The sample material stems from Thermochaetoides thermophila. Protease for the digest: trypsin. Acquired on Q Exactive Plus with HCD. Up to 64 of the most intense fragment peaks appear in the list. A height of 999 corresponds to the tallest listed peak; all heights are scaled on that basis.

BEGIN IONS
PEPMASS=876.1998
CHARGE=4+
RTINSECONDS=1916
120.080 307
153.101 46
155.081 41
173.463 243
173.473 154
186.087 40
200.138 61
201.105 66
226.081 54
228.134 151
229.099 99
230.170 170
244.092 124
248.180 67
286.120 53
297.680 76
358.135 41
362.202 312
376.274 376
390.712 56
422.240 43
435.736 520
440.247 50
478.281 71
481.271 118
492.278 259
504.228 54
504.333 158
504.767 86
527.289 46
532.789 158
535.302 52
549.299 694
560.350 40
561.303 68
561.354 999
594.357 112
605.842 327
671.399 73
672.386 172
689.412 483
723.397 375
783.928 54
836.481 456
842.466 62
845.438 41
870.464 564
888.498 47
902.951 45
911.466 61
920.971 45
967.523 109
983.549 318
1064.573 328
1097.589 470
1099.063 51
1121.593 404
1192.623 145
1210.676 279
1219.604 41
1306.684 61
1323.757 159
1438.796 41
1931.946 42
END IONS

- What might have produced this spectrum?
  #1 (tmt)-HNLEFINILNEDGTLNENAGPMFQGQK(tmt) (confidence 99%)

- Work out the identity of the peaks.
  imm F: 120.080
internal-GP: 155.081
internal-NA: 186.087
internal-NL-CO: 200.138
internal-PM-CO: 201.105
internal-NE-H2O: 226.081
internal-NL: 228.134
internal-PM: 229.099
cleaved tag: 230.170
internal-NE: 244.092
internal-GPM: 286.120
b3(2+): 297.680
internal-NEN: 358.135
b4(2+): 362.202
y1: 376.274
b5(2+): 435.736
b2: 481.271
b6(2+): 492.278
internal-PMFQ: 504.228
y2: 504.333
y7(2+): 532.789
b7(2+): 549.299
y8(2+): 561.303
y3: 561.354
b3: 594.357
b8(2+): 605.842
y4-H2O: 671.399
y4-NH3: 672.386
y4: 689.412
b4: 723.397
b11(2+): 783.928
y5: 836.481
a5: 842.466
b5: 870.464
b14-H2O(2+): 911.466
y6: 967.523
b6: 983.549
y7: 1064.573
b7: 1097.589
y8: 1121.593
y9: 1192.623
b8: 1210.676
b20(2+): 1219.604
y10: 1306.684
b9: 1323.757

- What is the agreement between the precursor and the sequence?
  Theoretical m/z 876.2014; mass error -1.8 ppm.